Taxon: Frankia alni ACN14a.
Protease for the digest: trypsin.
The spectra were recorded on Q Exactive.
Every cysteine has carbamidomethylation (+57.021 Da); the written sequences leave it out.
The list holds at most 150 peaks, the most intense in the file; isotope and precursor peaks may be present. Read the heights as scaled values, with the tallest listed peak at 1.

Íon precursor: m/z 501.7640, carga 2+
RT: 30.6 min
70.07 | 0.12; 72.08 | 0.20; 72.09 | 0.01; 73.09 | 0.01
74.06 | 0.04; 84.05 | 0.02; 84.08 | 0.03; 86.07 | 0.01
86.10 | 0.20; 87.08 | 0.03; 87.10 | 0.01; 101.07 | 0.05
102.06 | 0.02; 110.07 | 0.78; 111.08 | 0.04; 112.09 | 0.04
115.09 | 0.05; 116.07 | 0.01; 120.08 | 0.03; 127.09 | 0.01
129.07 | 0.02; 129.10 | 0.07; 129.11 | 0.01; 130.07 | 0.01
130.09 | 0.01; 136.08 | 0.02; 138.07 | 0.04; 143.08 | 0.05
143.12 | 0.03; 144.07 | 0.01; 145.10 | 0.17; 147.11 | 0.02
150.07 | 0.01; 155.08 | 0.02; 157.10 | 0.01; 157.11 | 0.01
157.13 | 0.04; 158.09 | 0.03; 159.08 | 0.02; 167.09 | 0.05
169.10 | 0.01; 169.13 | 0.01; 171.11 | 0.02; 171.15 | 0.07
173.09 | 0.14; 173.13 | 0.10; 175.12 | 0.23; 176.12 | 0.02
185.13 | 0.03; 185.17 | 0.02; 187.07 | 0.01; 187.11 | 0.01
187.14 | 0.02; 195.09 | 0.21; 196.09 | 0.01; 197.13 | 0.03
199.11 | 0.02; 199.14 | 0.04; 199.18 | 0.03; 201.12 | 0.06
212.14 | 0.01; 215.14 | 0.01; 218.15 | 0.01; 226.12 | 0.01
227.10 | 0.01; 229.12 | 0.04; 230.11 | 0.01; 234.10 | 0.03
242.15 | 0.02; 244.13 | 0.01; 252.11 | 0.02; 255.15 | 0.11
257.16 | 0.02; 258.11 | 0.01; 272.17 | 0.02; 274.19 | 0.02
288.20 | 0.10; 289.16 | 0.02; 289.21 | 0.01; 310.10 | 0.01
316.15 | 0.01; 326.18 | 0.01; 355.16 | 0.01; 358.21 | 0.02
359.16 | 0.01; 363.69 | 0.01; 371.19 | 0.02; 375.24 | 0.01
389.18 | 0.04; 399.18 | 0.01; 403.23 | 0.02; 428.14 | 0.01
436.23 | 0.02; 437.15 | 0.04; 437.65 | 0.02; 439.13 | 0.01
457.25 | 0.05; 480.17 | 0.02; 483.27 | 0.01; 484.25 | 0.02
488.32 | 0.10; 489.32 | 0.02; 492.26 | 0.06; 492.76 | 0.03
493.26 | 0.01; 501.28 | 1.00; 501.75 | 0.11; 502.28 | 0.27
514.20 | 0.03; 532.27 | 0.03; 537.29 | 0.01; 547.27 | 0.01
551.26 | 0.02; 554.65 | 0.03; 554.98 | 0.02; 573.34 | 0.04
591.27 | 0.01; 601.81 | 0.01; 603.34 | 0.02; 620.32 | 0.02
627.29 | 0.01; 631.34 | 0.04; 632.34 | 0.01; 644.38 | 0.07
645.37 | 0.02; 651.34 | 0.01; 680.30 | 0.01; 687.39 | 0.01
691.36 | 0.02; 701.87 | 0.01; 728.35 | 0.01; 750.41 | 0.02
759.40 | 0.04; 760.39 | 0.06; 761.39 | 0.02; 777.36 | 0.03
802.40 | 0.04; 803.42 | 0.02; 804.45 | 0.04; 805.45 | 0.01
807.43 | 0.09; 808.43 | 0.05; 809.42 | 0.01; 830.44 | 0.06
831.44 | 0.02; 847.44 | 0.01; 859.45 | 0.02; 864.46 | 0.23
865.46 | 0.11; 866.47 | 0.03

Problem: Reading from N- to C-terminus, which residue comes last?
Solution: Arginine, symbol R.

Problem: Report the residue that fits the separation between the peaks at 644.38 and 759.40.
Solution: Spacing 115.02 -> aspartate (D), residue mass 115.03.

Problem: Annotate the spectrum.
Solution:
mz,ion
74.06,a1+
86.10,L/I immonium
87.10,L/I immonium iso1
112.09,R-NH3 immonium
129.11,R immonium
145.10,a2+
155.08,b2-H2O+
157.11,y1-H2O+
158.09,y1-NH3+
173.09,b2+
175.12,y1+
176.12,y1+ iso1
226.12,b3-H2O+
242.15,internal AGI
244.13,b3+
258.11,internal AAD
288.20,y2+
289.21,y2+ iso1
359.16,b4+
403.23,y3+
573.34,y5+
644.38,y6+
645.37,y6+ iso1
759.40,y7+
830.44,y8+
831.44,y8+ iso1

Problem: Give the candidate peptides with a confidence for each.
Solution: TAADAGIDLR
Probability correct: 0.98
Likely interfering peptide: HGGFDLTVR (2+), giving b2+ 195.09, b3+ 252.11, y2+ 274.19, y3+ 375.24, b4+ 399.18, y4+ 488.32, y5+ 603.34, b6+ 627.29, y6+ 750.41, y7+ 807.43, y8+ 864.46